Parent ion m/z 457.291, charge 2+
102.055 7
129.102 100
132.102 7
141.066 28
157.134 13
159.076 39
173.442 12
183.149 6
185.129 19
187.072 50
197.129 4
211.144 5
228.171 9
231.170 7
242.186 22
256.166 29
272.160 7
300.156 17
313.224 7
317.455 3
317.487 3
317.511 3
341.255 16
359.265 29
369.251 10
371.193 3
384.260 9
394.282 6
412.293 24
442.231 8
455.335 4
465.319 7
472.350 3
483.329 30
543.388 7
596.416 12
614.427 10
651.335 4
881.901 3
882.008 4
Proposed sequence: GELAAIKVI [confident]
Modifications: none | Elemental formula: C42H76N10O12 | Cleavages seen: 7 of 8 | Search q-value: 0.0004 | Species: Homo sapiens | Observed mass: 912.567 Da
Ion assignments:
102.055 7 immonium E
129.102 100 n/a
132.102 7 y1+
141.066 28 n/a
157.134 13 n/a
159.076 39 a2+
173.442 12 n/a
183.149 6 n/a
185.129 19 n/a
187.072 50 b2+
197.129 4 n/a
211.144 5 n/a
228.171 9 n/a
231.170 7 y2+
242.186 22 n/a
256.166 29 int LAA
272.160 7 a3+
300.156 17 b3+
313.224 7 int AIK
317.455 3 n/a
317.487 3 n/a
317.511 3 n/a
341.255 16 y3-H2O+
359.265 29 y3+
369.251 10 int LAAI
371.193 3 b4+
384.260 9 int AAIK
394.282 6 n/a
412.293 24 int AIKV
442.231 8 b5+
455.335 4 n/a
465.319 7 n/a
472.350 3 y4+
483.329 30 n/a
543.388 7 y5+
596.416 12 n/a
614.427 10 y6+
651.335 4 n/a
881.901 3 n/a
882.008 4 n/a

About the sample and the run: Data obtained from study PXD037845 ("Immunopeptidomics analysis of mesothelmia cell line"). Sampled organism(s): Homo sapiens. No enzymatic digestion preceded the measurement of these peptides. Instrument of acquisition: Orbitrap Fusion.